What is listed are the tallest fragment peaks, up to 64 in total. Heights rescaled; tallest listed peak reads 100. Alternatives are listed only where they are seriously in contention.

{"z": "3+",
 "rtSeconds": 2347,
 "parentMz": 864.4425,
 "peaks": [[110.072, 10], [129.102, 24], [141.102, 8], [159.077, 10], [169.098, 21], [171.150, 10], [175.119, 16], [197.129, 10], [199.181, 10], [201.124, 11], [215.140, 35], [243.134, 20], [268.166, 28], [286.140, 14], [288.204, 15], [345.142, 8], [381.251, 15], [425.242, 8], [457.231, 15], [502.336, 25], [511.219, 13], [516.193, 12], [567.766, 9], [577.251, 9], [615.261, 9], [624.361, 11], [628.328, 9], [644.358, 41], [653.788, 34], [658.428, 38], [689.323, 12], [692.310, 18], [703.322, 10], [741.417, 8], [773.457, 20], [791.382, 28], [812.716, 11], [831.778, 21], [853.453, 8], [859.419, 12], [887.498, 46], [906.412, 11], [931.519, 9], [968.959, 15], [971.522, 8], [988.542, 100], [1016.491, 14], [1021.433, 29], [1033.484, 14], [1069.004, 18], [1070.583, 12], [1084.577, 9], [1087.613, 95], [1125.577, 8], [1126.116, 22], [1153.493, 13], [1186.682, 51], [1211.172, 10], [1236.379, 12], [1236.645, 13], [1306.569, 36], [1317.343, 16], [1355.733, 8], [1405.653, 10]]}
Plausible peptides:
  GMDKM[+15.9949]LVDDLGDVVVTNDGVTILR (moderate, 65%)
  GM[+15.9949]DKMLVDDLGDVVVTNDGVTILR (very weak, 30%)
Fragment ions under the best match:
988.542 y9
1087.613 y10
1186.682 y11
887.498 y8
658.428 y6
1306.569 b12
215.140 TI internal
653.788 b12^2+
1021.433 b9
791.382 b7
502.336 y4
773.457 y7
692.310 b6
175.119 y1
288.204 y2
286.140 DLG internal
511.219 b9^2+
1070.583 y10-17
201.124 VT internal
906.412 b8
703.322 b13^2+
197.129 TI-18 internal
567.766 b10^2+
971.522 y9-17

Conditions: Species in the dataset: Nitratidesulfovibrio vulgaris str. Hildenborough and Methanococcus maripaludis S2. Sample conditions: treatment: monoculture; material: whole cells; medium: CCMA medium, anaerobic, 37 °C; time: stationary phase. Digestion was done with trypsin. These are HCD spectra acquired on Orbitrap Exploris 480.